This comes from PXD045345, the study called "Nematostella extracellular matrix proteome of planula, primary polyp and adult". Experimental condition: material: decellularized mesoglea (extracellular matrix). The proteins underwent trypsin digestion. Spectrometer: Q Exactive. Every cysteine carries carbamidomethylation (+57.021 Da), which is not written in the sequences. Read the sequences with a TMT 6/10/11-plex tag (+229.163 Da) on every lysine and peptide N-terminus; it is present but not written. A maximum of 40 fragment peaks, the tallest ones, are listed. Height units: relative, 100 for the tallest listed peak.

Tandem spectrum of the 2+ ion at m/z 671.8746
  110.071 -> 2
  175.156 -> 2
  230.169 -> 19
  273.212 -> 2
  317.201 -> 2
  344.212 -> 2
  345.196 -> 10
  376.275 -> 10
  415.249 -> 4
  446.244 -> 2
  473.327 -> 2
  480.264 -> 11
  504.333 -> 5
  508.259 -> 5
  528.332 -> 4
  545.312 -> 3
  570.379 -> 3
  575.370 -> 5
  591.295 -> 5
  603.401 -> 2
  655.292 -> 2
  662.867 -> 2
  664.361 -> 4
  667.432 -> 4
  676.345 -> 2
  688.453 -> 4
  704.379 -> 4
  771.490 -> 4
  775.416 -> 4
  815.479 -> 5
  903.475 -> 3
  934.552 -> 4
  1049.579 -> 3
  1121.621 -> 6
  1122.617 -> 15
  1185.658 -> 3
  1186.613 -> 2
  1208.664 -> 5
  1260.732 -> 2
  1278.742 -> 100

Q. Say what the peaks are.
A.
y1 +K	376.275
y2 +Q	504.333
y3 +A	575.370
y4 +L	688.453
b1 +D	345.196
b2 +Y	508.259
b3 +M[+15.9949]	655.292
y5-CH4SO	771.490
y6-CH4SO	934.552
b3-CH4SO	591.295
b4-CH4SO	704.379
b5-CH4SO	775.416
b6-CH4SO	903.475
a1	317.201
a2	480.264
precursor-H2O++	662.867
whole tag	230.169

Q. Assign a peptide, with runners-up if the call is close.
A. DYM[+15.9949]LAQK
Certainty: near certain, 99%

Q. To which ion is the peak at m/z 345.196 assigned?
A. The ion b1 gives the peak at m/z 345.196; it corresponds to the first residue (D), charge 1+.

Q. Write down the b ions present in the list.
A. b1, b2 and b3.